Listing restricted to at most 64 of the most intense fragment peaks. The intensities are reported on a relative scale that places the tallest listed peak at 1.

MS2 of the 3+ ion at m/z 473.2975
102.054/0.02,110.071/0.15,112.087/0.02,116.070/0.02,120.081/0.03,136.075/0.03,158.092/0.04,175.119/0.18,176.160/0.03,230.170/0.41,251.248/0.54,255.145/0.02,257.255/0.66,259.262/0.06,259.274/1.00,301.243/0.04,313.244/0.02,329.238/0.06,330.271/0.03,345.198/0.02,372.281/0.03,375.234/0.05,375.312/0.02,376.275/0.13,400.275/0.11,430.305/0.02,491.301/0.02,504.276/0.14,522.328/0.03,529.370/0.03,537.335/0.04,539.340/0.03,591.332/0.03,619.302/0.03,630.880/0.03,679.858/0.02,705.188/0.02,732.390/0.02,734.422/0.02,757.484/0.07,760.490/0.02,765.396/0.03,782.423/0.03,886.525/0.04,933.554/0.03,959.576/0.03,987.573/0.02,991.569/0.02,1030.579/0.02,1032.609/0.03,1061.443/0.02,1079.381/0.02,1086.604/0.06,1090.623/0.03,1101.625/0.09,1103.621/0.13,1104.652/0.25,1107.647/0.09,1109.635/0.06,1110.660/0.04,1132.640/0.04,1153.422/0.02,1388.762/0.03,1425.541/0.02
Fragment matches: y1+ +R (175.119), y3+ +TV (375.234), y4+ +E (504.276), y5+ +D (619.302), y6+ +L (732.390), b1+ +[TMT6plex]-V (329.238), b5++ (522.328), y1-NH3+ (158.092), a1+ (301.243), immonium E (102.054), immonium R-NH3 (112.087), cleaved tag (230.170)
Suggested sequence: [TMT6plex]-VK[TMT6plex]LDETVR 90%
Modified residues: a TMT 6/10/11-plex tag on the N-terminus and a TMT 6/10/11-plex tag on K2
Calculated monoisotopic mass: 1416.8706 Da
Error: +0.0 ppm
Protein: DNA helicase (MGAL_10B081820, A0A8B6G8E2)
Organism: Mytilus galloprovincialis
Observed mass: 1416.871 Da

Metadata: Organism: Mytilus galloprovincialis. The sample: run type: fraction series; material: gills; mixed conditions: control, solvent control (acetone) and TDCPP 10 µg/L at 7 and 28 days; extract: high pH reversed-phase peptide fraction; fraction: fraction 5. Proteolytic enzyme: trypsin. The spectra were recorded on LTQ Orbitrap Elite.